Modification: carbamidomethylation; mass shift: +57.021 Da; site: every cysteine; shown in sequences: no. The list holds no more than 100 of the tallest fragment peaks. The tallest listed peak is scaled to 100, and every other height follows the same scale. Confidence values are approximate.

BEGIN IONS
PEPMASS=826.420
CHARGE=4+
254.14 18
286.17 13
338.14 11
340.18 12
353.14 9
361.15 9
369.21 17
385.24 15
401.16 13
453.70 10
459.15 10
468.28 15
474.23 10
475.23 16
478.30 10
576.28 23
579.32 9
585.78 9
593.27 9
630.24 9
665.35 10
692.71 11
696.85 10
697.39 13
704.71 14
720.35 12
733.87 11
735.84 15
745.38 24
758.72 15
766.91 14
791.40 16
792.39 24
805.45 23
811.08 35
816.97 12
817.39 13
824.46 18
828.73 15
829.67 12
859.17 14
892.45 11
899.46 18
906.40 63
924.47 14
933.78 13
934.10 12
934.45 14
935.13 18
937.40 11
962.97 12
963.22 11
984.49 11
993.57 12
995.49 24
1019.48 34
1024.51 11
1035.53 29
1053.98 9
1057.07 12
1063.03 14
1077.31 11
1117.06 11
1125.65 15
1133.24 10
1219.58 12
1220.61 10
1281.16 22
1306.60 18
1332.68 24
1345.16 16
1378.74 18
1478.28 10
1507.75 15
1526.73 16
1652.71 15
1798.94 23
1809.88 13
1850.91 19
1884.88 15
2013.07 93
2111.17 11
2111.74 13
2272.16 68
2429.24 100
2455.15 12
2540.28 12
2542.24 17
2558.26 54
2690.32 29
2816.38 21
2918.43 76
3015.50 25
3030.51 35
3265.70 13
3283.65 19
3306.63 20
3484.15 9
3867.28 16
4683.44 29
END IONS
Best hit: VTALTQMESACVTIHEALKTVIDSQTHYR
Assignment confidence: 0.90
Not ruled out: none
PTMs: only the fixed ones
Molecular formula: C141H232N40O47S2
Calculated mass: 3301.6435 Da
Share of listed intensity explained: 29%
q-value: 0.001
Protein match: Transmembrane emp24 domain-containing protein 3 (Tmed3, Q78IS1)
Residues: 138-166
Species: Mus musculus
Observed mass: 3301.651 Da
Stretches of unproven order: V1-L4, T5-Q6, S9-C11, V12-I14, H15-V21, D23-Q25, H27-R29
Ions assigned:
mz,ion
286.17,int(TAL)
338.14,int(HEA)
361.15,int(TQM)
385.24,b4
453.70,y7 2+
468.28,b5-H2O
475.23,y3
576.28,y4
665.35,y11-H2O 2+
745.38,b7
899.46,y15 2+
906.40,y7
1019.48,y8
1345.16,y23 2+
1507.75,y26-NH3 2+
2111.17,y18
2429.24,y21
2540.28,y22-H2O
2558.26,y22
2918.43,y25

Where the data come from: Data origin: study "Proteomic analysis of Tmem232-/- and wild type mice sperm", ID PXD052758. The sample derives from Mus musculus. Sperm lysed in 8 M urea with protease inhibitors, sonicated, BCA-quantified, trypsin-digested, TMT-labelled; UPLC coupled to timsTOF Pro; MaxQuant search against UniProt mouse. Sample conditions: material: sperm from caudal epididymis; time: 8 weeks old; multiplexed genotypes: Tmem232 knockout and wild type. Digestion of the proteins employed trypsin. The instrument was timsTOF Pro. Note that fragments of known charge are reported as if singly charged.